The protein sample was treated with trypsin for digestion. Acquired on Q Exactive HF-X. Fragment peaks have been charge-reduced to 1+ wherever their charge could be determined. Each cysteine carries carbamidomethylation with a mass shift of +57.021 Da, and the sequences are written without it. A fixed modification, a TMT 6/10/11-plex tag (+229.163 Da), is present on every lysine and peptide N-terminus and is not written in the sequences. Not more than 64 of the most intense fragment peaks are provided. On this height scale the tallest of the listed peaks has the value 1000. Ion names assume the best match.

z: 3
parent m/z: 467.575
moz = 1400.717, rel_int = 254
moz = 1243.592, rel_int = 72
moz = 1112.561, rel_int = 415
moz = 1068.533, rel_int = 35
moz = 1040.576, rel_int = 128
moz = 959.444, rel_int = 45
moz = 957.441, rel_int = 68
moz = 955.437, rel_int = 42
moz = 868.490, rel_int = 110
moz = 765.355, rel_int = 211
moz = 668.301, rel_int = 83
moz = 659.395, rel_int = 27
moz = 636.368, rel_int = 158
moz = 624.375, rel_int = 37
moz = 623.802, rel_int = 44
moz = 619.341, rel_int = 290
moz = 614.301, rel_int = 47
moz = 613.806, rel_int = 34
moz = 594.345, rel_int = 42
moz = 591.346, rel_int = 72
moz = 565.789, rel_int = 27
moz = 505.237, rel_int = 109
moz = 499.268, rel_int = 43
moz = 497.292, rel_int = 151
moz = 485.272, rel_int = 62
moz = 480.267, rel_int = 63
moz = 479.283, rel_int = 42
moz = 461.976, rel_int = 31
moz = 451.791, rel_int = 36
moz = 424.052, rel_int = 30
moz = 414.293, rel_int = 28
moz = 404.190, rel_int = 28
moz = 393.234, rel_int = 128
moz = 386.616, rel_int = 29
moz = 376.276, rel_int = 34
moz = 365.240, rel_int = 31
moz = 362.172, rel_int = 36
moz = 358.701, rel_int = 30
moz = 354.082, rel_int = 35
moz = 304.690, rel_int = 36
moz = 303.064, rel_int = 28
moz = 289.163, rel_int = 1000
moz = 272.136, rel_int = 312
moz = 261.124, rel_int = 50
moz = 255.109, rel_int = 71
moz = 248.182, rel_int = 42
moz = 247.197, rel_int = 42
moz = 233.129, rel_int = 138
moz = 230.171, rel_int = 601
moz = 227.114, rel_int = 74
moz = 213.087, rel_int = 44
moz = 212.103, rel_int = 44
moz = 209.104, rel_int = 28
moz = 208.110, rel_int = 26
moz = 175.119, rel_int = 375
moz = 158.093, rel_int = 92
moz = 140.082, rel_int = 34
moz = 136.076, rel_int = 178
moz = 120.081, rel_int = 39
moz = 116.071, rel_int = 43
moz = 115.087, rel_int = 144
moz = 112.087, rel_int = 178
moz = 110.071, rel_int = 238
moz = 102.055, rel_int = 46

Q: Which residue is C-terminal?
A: The residue is arginine (R).

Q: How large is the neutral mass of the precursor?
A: 1399.703 Da, found by subtracting 1.00728 from the m/z and multiplying the difference by 3.

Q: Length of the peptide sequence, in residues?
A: The peptide has 9 residues.

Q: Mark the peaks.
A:
175.119,y1 +R
289.163,y2 +N
404.190,y3 +D
505.237,y4 +T
668.301,y5 +Y
765.355,y6 +P
393.234,b1 +Y
480.267,b2 +S
636.368,b3 +R
499.268,b6^2 +PYT
1112.561,b7 +D
613.806,b8^2 +N
158.093,y1-NH3
272.136,y2-NH3
619.341,b3-NH3
358.701,b4-NH3^2
365.240,a1
1400.717,precursor
233.129,int(PY-CO)
261.124,int(PY)
362.172,int(PYT)
112.087,immonium R-NH3
136.076,immonium Y
230.171,whole tag

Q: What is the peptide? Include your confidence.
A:
- YSRPYTDNR | 99%

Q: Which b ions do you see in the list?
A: b1, b2, b3, b6, b7 and b8.

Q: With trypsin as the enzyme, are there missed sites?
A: No missed cleavages.

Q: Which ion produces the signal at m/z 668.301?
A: m/z 668.301, ion y5, the last 5 residues (YTDNR), charge 1+.